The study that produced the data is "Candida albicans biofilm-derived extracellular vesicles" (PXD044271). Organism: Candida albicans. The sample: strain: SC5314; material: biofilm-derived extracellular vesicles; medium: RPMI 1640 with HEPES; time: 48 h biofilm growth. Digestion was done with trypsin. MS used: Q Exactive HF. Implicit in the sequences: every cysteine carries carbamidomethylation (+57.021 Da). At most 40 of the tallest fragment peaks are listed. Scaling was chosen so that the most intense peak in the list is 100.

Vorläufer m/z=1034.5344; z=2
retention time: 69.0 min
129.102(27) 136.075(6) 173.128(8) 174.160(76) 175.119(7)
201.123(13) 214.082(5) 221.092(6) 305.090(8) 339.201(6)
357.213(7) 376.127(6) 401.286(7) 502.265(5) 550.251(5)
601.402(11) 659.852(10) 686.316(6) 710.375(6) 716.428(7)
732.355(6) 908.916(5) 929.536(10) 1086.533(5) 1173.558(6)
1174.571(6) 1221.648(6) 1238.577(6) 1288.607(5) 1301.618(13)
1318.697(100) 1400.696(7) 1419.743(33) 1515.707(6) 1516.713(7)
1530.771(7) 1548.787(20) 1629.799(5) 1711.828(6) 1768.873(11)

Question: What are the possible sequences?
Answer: SIVGYETPYENVDTVLIR
Assignment confidence: 0.99

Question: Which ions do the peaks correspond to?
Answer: 175.119 = y1, 401.286 = y3, 601.402 = y5, 716.428 = y6, 929.536 = y8, 1221.648 = y10, 1318.697 = y11, 659.852 = y11++, 1419.743 = y12, 710.375 = y12++, 1548.787 = y13, 1768.873 = y15, 201.123 = b2, 357.213 = b4, 1530.771 = y13-H2O, 339.201 = b4-H2O, 502.265 = b5-H2O, 732.355 = b7-H2O, 173.128 = a2, 221.092 = GY internal, 136.075 = immonium Y
Apparently also in the isolation window: SCGAFTGETCASQILDVGASWTLTGHSER [z=3] - 305.090 = b3, 376.127 = b4, 686.316 = y6, 1086.533 = y9, 1173.558 = y10, 1301.618 = y12, 1400.696 = y13, 1515.707 = y14